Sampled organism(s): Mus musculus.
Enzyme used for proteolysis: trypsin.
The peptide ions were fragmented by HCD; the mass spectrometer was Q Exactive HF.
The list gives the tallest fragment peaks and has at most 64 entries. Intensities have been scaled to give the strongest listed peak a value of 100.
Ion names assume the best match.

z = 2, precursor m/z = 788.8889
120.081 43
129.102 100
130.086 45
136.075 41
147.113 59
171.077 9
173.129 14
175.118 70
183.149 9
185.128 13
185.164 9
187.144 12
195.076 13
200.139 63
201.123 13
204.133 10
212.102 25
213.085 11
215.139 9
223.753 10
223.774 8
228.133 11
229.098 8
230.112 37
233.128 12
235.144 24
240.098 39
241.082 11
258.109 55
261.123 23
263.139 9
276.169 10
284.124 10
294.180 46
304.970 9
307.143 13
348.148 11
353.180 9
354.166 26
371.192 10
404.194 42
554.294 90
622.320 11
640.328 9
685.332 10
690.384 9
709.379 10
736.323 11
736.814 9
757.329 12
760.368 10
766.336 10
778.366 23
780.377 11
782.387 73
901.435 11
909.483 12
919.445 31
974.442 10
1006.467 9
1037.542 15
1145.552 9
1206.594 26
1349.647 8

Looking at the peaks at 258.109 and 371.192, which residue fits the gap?
A difference of 113.083 is observed; it matches leucine or isoleucine (L/I), residue mass 113.084.

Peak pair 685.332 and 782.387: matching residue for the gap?
Observed 97.055, residue mass 97.053, matched to proline (P).

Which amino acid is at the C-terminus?
Lysine (K)

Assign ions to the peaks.
120.081 [F immonium]; 129.102 [y1-H2O]; 130.086 [y1-NH3]; 136.075 [Y immonium]; 147.113 [y1]; 173.129 [internal IS-CO]; 201.123 [internal IS]; 229.098 [internal PM]; 230.112 [a2]; 233.128 [internal PY-CO]; 240.098 [b2-H2O]; 241.082 [b2-NH3]; 258.109 [b2]; 261.123 [internal PY]; 276.169 [y2-H2O]; 294.180 [y2]; 353.180 [b3-H2O]; 354.166 [b3-NH3]; 371.192 [b3]; 554.294 [y4]; 640.328 [b6-H2O]; 685.332 [y5]; 778.366 [b7-NH3]; 780.377 [p-NH3^2]; 782.387 [y6]; 919.445 [y7]; 1006.467 [b9-NH3]; 1206.594 [y10]

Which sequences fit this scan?
QEISSIHPMPYFK (secure, 99%)

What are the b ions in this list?
b2 and b3.

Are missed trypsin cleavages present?
No missed cleavages.